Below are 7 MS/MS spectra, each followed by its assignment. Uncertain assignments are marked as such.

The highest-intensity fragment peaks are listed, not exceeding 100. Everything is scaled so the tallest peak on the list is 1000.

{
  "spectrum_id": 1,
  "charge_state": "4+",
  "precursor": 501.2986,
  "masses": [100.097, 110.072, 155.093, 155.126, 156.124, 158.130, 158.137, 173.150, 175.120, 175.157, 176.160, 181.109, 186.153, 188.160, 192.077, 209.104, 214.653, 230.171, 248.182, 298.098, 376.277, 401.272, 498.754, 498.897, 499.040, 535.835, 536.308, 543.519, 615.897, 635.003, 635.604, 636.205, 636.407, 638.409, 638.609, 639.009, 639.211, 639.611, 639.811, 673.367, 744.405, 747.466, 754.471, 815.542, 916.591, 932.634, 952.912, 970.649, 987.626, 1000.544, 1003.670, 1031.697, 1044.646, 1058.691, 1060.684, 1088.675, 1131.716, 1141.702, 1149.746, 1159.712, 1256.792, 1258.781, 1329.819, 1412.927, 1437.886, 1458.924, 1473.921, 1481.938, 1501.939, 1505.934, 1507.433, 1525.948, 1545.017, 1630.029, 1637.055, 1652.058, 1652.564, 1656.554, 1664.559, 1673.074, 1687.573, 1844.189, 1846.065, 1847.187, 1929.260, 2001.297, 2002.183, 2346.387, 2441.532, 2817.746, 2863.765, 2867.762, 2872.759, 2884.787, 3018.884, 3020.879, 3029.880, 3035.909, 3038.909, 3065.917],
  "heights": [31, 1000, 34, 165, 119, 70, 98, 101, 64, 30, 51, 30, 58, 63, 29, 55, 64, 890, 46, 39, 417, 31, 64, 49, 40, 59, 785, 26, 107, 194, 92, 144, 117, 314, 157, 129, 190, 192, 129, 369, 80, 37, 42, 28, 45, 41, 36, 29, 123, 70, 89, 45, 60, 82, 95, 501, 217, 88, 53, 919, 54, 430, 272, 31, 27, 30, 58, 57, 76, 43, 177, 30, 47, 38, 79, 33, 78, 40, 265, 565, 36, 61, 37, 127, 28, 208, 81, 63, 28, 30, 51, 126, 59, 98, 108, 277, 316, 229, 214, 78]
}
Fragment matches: no assignments
Candidate: unassigned

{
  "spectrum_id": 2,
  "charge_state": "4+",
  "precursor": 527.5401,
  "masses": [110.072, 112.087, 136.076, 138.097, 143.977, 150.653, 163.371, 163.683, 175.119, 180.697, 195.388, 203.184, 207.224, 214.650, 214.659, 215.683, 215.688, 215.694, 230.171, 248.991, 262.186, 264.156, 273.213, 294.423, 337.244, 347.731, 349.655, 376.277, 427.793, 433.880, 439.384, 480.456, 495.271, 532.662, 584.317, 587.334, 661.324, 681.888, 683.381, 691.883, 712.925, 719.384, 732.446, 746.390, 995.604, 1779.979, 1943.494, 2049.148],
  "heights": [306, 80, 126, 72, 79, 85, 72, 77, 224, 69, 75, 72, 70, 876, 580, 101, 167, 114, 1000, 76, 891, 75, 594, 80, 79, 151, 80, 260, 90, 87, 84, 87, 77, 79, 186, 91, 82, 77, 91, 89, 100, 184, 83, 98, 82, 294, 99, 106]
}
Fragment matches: no assignments
Candidate: no peptide assigned

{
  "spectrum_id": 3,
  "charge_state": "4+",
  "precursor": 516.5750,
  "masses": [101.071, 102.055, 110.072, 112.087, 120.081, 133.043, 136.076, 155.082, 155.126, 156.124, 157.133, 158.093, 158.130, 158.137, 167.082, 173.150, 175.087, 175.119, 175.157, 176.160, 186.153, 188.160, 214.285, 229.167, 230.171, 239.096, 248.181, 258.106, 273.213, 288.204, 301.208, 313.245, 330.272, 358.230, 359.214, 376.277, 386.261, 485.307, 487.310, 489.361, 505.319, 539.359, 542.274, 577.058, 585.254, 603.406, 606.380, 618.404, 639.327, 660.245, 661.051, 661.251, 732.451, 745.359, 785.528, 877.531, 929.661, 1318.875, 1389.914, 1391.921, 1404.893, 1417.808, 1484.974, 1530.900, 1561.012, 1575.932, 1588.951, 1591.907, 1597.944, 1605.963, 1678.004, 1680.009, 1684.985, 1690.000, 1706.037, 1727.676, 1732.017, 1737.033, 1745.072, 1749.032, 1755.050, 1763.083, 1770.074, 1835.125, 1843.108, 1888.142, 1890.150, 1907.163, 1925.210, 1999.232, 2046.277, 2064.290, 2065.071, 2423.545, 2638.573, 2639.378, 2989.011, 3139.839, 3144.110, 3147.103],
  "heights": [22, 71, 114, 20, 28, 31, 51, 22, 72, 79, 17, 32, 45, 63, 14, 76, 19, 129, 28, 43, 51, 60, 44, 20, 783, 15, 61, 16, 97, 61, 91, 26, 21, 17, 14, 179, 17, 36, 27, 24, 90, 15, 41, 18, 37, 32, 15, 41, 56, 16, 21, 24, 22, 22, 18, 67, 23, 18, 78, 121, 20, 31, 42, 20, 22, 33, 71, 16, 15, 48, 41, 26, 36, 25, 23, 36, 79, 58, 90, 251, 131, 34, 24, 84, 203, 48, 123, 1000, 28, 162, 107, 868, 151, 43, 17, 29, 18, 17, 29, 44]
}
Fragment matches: no assignments
Candidate: no confident match

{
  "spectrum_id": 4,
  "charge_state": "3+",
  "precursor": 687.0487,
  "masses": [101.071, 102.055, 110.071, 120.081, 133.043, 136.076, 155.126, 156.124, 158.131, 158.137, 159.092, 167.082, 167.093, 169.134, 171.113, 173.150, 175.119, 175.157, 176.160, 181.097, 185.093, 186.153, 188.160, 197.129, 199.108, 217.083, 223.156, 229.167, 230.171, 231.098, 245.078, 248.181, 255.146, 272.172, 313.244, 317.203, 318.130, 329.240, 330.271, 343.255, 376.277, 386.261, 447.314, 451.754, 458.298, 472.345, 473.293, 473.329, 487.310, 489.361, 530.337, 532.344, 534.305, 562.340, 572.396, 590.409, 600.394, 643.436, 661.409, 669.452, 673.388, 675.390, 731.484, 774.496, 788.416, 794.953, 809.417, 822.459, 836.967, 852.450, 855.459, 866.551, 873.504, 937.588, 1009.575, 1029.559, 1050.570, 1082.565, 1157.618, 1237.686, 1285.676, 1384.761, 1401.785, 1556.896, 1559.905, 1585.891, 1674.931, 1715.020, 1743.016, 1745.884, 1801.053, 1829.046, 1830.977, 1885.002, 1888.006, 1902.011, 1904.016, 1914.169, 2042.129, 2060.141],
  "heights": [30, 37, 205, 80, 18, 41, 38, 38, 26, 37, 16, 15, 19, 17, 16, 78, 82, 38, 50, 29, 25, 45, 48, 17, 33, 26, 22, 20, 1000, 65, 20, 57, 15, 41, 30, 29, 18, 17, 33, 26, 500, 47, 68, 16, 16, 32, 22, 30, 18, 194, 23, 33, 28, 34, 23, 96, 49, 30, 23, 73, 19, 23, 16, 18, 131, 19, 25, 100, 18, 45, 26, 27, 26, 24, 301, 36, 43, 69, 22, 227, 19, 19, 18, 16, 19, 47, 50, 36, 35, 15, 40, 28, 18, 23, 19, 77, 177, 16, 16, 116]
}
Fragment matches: no assignments
Candidate: none found

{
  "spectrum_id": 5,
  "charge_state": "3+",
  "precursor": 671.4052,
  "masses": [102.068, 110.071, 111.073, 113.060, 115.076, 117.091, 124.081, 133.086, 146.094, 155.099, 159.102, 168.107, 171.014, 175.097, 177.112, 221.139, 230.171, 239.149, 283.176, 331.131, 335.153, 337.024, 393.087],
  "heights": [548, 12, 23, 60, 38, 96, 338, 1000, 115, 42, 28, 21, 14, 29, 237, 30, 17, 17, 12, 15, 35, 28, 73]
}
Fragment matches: no assignments
Candidate: no confident match

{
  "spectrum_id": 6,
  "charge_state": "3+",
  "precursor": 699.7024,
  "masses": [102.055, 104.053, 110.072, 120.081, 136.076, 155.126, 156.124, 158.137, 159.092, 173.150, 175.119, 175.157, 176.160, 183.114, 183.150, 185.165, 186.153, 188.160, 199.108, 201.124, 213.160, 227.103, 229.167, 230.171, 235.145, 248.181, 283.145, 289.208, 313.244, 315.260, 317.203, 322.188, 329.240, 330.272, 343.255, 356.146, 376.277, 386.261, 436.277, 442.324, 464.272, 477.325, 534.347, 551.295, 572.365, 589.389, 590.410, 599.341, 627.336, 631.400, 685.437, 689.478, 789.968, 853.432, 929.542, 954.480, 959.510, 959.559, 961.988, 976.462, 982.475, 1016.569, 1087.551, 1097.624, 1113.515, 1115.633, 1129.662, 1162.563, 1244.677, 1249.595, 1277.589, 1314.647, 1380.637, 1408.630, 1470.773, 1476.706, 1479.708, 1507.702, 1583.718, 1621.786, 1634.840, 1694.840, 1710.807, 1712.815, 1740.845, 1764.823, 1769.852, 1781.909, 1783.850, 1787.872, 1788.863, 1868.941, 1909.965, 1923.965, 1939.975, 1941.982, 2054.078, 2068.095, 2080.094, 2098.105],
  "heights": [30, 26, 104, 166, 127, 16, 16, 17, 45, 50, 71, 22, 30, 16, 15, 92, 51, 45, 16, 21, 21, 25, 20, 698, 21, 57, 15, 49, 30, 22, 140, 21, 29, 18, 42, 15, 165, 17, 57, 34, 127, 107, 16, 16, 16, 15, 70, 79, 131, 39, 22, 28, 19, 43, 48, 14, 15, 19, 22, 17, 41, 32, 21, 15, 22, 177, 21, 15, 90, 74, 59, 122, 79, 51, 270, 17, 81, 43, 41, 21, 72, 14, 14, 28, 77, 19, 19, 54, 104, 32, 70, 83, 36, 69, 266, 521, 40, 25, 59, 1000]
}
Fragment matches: no assignments
Candidate: no peptide assigned

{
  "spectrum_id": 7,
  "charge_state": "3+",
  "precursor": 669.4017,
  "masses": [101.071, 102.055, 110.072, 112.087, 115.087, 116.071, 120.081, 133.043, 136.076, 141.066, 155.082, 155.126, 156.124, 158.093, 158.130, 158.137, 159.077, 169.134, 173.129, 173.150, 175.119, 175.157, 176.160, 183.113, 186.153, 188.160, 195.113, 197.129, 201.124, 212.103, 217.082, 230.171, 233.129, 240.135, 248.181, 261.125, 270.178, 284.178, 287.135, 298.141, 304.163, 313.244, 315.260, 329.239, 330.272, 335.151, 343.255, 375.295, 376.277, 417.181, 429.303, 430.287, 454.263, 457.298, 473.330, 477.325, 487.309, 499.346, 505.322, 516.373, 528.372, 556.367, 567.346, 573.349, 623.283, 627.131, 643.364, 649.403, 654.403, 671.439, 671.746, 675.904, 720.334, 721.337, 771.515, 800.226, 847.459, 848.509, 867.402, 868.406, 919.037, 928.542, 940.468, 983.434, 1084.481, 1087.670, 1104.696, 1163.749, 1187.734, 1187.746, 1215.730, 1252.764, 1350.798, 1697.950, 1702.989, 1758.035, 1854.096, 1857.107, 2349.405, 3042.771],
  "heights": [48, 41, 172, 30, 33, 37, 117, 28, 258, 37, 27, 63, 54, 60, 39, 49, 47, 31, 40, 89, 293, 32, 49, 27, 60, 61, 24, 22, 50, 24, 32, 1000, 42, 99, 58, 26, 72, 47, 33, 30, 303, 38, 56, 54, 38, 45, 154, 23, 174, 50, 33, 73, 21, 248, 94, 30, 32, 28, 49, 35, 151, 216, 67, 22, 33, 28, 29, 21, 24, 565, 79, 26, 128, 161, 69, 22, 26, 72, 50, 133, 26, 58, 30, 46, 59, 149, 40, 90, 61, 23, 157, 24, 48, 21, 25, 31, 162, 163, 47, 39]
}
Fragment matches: no assignments
Candidate: unidentified

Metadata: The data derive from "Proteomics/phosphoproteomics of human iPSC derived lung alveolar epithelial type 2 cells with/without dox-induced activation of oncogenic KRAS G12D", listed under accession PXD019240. The origin of the sample is Homo sapiens. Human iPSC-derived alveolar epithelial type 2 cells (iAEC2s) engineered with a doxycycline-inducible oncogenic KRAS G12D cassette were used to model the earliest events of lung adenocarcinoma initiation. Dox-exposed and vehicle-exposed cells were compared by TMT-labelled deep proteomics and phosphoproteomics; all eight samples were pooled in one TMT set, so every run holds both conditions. Proteins were digested with trypsin. MS/MS acquired on Q Exactive HF-X. Charge deconvolution was applied to those fragments whose charge was readable.